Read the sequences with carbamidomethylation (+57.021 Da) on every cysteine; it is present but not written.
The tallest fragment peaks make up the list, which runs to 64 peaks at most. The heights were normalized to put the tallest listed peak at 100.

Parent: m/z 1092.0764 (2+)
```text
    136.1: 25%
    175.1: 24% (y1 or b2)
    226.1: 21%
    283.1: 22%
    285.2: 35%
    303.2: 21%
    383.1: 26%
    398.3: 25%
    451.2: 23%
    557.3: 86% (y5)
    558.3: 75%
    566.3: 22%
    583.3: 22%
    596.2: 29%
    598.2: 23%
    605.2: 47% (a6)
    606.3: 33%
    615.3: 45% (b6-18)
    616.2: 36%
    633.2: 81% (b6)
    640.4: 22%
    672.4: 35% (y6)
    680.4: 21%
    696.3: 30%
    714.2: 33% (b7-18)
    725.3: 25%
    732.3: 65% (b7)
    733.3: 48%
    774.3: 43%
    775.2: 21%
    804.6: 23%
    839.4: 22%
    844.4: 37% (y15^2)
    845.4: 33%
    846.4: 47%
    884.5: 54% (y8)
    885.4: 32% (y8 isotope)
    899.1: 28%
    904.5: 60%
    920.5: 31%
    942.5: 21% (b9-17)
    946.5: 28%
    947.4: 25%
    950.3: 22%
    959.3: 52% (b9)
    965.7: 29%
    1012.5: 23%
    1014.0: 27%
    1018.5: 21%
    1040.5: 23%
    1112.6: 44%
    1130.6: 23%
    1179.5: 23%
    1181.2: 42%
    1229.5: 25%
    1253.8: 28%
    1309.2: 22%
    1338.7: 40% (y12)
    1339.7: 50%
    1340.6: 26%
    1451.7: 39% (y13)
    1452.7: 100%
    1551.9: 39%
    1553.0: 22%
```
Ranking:
  SSSSFHVINLQVPDDVLVAR (0.90)
Modified residues: none | Molecular formula: C96H155N27O31 | Precursor error: +0.0 ppm | Intensity explained: 31% | Backbone bonds with an ion: 8 of 19 | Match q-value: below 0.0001 | From protein: Adenylate kinase (adk, Q110C6) | Order taken from the database: S1-F5, L10-V12, P13-D14, V16-R20

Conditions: The origin of the sample is Trichodesmium erythraeum IMS101. Proteins extracted, embedded in polyacrylamide tube gel, reduced, alkylated, trypsin digested, peptides extracted; label-free LC-MS/MS on Orbitrap Fusion. Conditions of this sample: strain: IMS101. Protein digestion was performed with trypsin. For these measurements the instrument was Orbitrap Fusion. Fragment tolerance: 0.5 m/z.